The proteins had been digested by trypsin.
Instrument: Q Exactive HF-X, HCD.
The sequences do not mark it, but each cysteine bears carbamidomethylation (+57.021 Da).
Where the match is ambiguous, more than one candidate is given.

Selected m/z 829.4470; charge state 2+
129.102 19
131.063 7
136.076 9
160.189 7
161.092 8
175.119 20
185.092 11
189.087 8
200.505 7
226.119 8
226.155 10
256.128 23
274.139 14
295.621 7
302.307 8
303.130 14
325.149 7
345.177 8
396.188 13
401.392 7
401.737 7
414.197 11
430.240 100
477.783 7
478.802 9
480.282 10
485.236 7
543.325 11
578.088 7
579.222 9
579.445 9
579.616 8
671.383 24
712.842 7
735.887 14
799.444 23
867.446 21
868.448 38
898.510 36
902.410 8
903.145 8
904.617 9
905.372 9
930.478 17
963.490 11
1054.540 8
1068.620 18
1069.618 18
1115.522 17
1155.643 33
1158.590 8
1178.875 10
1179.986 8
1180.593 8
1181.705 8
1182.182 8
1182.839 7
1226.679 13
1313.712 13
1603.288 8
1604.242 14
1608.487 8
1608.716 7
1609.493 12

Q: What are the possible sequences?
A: {"TTAASASGIVQGAIPASR": 0.99}

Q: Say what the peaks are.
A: 430.240 [y4], 898.510 [y9], 1155.643 [y12], 671.383 [y7], 799.444 [y8], 256.128 [b3-H2O], 175.119 [y1], 1069.618 [y11 M+1], 1068.620 [y11], 303.130 [internal SASG], 274.139 [b3], 1313.712 [y14], 1226.679 [y13], 185.092 [b2-H2O], 543.325 [y5], 414.197 [b5-H2O], 345.177 [b4], 485.236 [b6-H2O]

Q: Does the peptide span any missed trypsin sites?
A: No missed cleavages.

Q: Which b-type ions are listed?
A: b3 and b4.